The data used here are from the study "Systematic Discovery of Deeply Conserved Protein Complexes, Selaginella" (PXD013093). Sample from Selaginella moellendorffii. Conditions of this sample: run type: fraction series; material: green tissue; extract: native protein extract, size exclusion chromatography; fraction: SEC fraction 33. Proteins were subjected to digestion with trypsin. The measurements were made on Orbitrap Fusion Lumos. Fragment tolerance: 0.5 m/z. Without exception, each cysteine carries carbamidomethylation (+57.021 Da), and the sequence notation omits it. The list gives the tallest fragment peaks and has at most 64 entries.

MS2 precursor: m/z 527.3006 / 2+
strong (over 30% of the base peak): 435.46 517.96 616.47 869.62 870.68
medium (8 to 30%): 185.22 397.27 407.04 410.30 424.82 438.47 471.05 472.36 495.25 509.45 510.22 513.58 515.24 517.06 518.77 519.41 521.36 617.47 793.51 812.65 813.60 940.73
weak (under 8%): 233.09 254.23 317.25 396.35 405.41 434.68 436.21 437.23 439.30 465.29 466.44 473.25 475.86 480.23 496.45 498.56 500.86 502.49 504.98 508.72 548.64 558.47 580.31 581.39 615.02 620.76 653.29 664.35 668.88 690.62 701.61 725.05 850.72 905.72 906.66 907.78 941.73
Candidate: IAGPVPSDLGK
Chance of being right: 99%
Close rivals: n/a
Modifications: none; Matched intensity: 60%; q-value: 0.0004; Measured neutral mass: 1052.587 Da; Order not fixed by the main ion series: P4-V5, S7-D8, G10-K11
Assignments: y3 (317.25), y5 (519.41), y6 (616.47), y8 (812.65), y8(2+) (407.04), y9 (869.62), y9(2+) (435.46), y10 (940.73), y10(2+) (471.05), b2 (185.22), b5 (438.47), b9 (850.72), parent-H2O(2+) (517.96), b5 M+1 (439.30), y6 M+1 (617.47), y8 M+1 (813.60), y9 M+1 (870.68), y10 M+1 (941.73)